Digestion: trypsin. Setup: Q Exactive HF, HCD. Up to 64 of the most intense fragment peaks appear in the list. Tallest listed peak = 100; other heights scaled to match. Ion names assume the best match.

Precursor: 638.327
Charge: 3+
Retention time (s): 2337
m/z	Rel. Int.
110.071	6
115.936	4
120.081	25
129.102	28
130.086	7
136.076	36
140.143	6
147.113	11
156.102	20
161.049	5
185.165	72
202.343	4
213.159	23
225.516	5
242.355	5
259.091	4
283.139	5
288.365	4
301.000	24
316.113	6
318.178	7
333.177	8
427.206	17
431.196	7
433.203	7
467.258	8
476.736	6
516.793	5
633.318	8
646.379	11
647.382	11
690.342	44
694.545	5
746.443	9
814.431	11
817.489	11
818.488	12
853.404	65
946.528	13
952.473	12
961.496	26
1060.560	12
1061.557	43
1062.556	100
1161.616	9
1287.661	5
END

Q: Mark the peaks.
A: 853.404 -> y7; 690.342 -> y6; 136.076 -> imm Y; 129.102 -> y1-18; 961.496 -> b9; 120.081 -> imm F; 427.206 -> y7^2+; 952.473 -> y8; 1060.560 -> b10; 147.113 -> y1; 814.431 -> b8; 633.318 -> y5; 433.203 -> y4; 318.178 -> y3; 130.086 -> y1-17; 476.736 -> y8^2+

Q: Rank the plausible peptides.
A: {"IKEAIDSGFVYGK(lac)DGNK": "90%"}